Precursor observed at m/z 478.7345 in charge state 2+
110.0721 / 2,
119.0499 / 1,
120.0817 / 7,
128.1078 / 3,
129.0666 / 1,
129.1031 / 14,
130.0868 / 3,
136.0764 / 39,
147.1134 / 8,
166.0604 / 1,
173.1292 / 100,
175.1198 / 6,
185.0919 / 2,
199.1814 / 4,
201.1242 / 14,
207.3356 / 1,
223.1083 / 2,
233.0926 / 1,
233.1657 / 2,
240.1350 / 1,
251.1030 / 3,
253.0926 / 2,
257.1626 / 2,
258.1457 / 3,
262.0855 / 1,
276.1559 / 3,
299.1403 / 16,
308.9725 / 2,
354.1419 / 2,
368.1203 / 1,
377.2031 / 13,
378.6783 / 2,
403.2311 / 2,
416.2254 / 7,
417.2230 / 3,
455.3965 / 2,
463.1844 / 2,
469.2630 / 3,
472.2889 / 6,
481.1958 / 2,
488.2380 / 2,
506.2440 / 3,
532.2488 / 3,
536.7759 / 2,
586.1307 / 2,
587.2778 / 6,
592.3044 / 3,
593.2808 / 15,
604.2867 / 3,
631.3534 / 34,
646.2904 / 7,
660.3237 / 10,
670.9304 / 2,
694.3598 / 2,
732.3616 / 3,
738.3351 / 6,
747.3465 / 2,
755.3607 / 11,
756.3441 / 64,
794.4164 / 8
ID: SIYSQ(+0.98)TEK [high]
Mods: deamidation on Q5 | Theoretical neutral mass: 955.4498 Da | Precursor error: +4.8 ppm | Matched intensity: 62% | Bonds covered: 6 of 7 | Protein: Semenogelin-1 (SEMG1, P04279) | Organism: Homo sapiens | Order not fixed by the main ion series: S1-I2
Assigned peaks:
y1-H2O: 129.1031
y1-NH3: 130.0868
imm Y: 136.0764
y1: 147.1134
a2: 173.1292
b2: 201.1242
internal-YS-CO: 223.1083
internal-YS-H2O: 233.0926
internal-YS: 251.1030
y2-H2O: 258.1457
y2: 276.1559
y3: 377.2031
y6^2: 378.6783
internal-YSQ(+0.98)T: 481.1958
y4-H2O: 488.2380
y4: 506.2440
y5: 593.2808
y6-H2O: 738.3351
y6: 756.3441

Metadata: Species of origin: Homo sapiens. The proteins underwent trypsin digestion. Fragmented by HCD.